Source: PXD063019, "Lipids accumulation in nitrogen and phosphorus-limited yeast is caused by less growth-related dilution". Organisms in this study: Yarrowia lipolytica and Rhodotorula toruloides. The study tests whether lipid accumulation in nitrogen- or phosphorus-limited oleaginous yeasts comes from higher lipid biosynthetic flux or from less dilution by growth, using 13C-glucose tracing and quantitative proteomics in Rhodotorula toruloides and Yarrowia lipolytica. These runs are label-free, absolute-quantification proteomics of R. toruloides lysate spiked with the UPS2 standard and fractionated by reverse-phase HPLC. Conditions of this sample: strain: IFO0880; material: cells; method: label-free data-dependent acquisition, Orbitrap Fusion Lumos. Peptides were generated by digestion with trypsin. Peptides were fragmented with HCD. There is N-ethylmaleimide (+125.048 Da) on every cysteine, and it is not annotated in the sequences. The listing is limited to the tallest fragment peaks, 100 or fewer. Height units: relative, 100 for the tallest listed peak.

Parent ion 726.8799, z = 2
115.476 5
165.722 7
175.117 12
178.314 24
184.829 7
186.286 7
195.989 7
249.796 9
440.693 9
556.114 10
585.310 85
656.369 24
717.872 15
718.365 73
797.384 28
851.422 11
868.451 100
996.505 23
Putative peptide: RLGLSEPDQPGQR, 90%
Formula: C60H101N21O21
Calculated monoisotopic mass: 1451.7481 Da
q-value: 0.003
Neutral mass: 1451.745 Da
Assignments: 175.117 y1; 585.310 y5; 797.384 y7; 656.369 b6; 868.451 b8; 996.505 b9; 851.422 b8-NH3; 717.872 parent-H2O++; 718.365 parent-NH3++